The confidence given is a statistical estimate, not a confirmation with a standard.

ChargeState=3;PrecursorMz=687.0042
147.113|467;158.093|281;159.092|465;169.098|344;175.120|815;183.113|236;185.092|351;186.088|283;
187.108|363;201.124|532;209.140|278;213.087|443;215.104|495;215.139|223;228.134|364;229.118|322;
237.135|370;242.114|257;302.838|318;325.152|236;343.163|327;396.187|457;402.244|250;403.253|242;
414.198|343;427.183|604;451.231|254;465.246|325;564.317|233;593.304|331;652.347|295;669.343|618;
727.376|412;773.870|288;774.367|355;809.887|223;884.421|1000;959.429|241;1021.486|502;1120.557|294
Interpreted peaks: 147.113 (y1), 884.421 (y7), 1021.486 (y8), 1120.557 (y9), 773.870 (y13(2+)), 215.104 (b2), 187.108 (a2), 343.163 (int. DIN), 414.198 (int. DINA), 427.183 (int. PDVD), 451.231 (int. VDVH), 159.092 (imm W), 774.367 (y13(2+) iso1)
Candidate: VDINAPDVDVHGPDW(diox)HLK
How sure: outside chance
Precursor neutral mass: 2057.991 Da

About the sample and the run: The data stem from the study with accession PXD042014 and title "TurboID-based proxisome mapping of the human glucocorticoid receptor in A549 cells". Sampled organism(s): Homo sapiens. Conditions of this sample: strain: A549; material: cells; extract: streptavidin pull-down of biotinylated proteins. The digest was prepared with trypsin. Instrument used: Q Exactive HF. Fragmentation used: HCD.